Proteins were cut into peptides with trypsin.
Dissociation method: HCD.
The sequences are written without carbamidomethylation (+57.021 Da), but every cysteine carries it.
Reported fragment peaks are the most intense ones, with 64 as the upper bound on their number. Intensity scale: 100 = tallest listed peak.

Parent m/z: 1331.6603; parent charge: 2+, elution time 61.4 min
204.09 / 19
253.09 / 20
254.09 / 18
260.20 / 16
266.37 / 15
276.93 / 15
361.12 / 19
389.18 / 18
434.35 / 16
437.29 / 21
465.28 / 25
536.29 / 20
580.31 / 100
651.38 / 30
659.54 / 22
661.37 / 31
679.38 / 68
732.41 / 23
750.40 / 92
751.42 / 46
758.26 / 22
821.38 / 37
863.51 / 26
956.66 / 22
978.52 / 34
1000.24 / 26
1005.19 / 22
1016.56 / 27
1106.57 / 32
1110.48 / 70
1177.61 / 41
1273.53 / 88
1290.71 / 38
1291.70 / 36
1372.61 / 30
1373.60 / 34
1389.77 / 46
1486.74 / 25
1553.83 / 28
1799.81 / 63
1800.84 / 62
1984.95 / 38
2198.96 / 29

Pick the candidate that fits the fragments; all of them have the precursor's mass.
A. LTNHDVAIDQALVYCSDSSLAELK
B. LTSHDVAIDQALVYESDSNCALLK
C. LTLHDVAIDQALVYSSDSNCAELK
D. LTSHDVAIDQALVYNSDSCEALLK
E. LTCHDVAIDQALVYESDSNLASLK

The answer is LTLHDVAIDQALVYSSDSNCAELK, option C.

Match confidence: 99%
Peak assignments: 253.09 -> int HD, 260.20 -> y2, 361.12 -> int CAE, 437.29 -> a4, 465.28 -> b4, 580.31 -> b5, 651.38 -> a6, 661.37 -> b6-H2O, 679.38 -> b6, 732.41 -> b7-H2O, 750.40 -> b7, 821.38 -> y7, 863.51 -> b8, 978.52 -> b9, 1106.57 -> b10, 1110.48 -> y10, 1177.61 -> b11, 1273.53 -> y11, 1290.71 -> b12, 1372.61 -> y12, 1373.60 -> y12 M+1, 1389.77 -> b13, 1799.81 -> y16